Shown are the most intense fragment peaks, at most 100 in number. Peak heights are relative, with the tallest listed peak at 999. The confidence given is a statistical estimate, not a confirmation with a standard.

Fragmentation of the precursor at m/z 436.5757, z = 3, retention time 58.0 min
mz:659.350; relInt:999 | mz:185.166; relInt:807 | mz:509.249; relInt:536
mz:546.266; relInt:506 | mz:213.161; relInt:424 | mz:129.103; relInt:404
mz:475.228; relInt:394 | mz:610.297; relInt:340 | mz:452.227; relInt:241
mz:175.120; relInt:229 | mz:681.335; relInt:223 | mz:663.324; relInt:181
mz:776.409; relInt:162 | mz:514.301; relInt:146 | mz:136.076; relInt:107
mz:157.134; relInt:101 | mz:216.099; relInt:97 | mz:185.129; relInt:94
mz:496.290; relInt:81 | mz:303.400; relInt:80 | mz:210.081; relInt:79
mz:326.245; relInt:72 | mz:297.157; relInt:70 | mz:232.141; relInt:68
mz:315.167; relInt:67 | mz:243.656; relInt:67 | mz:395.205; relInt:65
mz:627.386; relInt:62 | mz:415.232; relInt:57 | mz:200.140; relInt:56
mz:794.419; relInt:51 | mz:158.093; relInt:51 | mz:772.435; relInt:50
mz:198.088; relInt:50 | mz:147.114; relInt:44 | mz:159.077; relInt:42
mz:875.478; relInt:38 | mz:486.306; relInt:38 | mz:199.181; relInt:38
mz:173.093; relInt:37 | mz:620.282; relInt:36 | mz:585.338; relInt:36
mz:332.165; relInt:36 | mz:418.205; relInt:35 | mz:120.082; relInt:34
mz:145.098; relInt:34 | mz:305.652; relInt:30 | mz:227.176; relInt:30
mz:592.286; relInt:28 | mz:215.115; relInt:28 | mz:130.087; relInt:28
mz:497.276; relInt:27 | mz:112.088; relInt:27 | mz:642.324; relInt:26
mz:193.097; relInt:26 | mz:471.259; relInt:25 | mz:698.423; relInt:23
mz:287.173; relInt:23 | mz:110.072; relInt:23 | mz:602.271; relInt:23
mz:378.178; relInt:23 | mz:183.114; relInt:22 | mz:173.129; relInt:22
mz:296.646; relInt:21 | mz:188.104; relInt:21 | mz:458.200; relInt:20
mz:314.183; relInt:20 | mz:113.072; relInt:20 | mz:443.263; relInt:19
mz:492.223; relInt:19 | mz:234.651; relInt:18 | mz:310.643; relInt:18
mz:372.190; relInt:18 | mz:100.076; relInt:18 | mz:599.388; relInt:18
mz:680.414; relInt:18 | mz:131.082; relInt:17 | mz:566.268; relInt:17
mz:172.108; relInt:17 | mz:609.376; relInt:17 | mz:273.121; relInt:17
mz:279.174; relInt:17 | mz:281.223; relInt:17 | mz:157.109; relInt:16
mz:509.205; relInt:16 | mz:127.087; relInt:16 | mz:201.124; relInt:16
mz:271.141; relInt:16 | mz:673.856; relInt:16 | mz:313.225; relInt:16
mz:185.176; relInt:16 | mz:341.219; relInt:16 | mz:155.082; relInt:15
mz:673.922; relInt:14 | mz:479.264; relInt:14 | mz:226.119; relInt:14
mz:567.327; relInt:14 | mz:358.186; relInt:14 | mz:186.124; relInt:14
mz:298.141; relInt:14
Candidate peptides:
* AKNTVIATGGYGR 0.99
Calculated mass: 1306.6993 Da
Mass error: +4.5 ppm
Share of listed intensity explained: 40%
Species: Drosophila melanogaster
Order not shown by the fragments: A1-K2
What each peak is:
y1	175.120
y2	232.141
y3	395.205
y4	452.227
y5	509.249
y6	610.297
y6++	305.652
y7	681.335
y8	794.419
b2	200.140
b3	314.183
b4	415.232
b5	514.301
b6	627.386
b7	698.423
y1-H2O	157.109
y1-NH3	158.093
y2-NH3	215.115
y3-NH3	378.178
y5-NH3	492.223
y6-H2O	592.286
y6-H2O++	296.646
y7-H2O	663.324
y7-H2O++	332.165
y8-H2O	776.409
y9-H2O	875.478
b2-NH3	183.114
b3-NH3	297.157
b5-H2O	496.290
b5-NH3	497.276
b6-H2O	609.376
b7-H2O	680.414
a5	486.306
a6	599.388
TGG-H2O internal	198.088
TGG internal	216.099
NTV internal	315.167
KNTV internal	443.263
imm. R-NH3	112.088
imm. Y	136.076
Probable second peptide in the scan: VILAGGADR (2+, m/z 436.26): b2 213.161, b3 326.245, y4 418.205, y5 475.228, y6 546.266, y7 659.350, y8 772.435

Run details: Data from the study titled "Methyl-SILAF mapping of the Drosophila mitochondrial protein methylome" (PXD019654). Source organism: Drosophila melanogaster. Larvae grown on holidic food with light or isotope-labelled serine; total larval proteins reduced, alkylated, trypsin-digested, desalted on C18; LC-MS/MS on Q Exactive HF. Protein digestion was performed with trypsin. Tandem mass spectra were obtained by HCD.